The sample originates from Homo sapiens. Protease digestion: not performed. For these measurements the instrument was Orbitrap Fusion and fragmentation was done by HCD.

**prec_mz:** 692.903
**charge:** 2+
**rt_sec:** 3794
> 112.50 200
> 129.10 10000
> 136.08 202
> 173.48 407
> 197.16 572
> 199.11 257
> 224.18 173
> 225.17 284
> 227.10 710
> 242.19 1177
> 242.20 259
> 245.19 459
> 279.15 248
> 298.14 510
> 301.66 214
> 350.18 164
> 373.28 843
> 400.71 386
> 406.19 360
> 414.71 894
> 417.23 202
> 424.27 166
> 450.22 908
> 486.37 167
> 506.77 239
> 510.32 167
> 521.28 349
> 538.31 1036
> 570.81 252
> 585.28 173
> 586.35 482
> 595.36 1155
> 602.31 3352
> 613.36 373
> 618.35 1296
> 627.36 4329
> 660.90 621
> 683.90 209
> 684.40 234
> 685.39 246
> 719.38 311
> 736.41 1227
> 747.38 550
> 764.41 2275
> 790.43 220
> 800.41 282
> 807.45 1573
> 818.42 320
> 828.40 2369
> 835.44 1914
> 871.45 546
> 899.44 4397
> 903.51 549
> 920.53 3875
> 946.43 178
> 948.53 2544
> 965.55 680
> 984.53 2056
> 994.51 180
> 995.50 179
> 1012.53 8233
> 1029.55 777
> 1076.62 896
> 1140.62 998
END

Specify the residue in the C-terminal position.
Leucine or isoleucine (L/I)

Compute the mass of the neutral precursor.
1383.791 Da. Working: subtract the proton mass 1.00728 from the m/z, then multiply by 2.

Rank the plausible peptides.
RLM(ox)ANPEALKIL (confidence 0.99)

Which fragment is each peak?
{"199.11": "internal PE-CO", "227.10": "internal PE", "242.19": "internal LK", "242.20": "a2", "245.19": "y2", "298.14": "internal PEA", "350.18": "b6++", "373.28": "y3", "406.19": "b7-NH3++", "414.71": "b7++", "417.23": "b3", "424.27": "b4-CH4SO", "450.22": "b8++", "486.37": "y4", "506.77": "b9++", "538.31": "b5-CH4SO", "570.81": "b10++", "585.28": "b5-NH3", "602.31": "b5", "618.35": "b11-H2O++", "627.36": "b11++", "660.90": "precursor-CH4SO++", "683.90": "precursor-H2O++", "684.40": "precursor-H2O++ iso1", "764.41": "b7-CH4SO", "800.41": "a7", "828.40": "b7", "835.44": "b8-CH4SO", "871.45": "a8", "899.44": "b8", "948.53": "b9-CH4SO", "984.53": "a9", "994.51": "b9-H2O", "995.50": "b9-NH3", "1012.53": "b9", "1076.62": "b10-CH4SO", "1140.62": "b10"}

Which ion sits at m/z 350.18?
Peak at m/z 350.18, assigned b6++: the first 6 residues (RLMANP), charge 2+.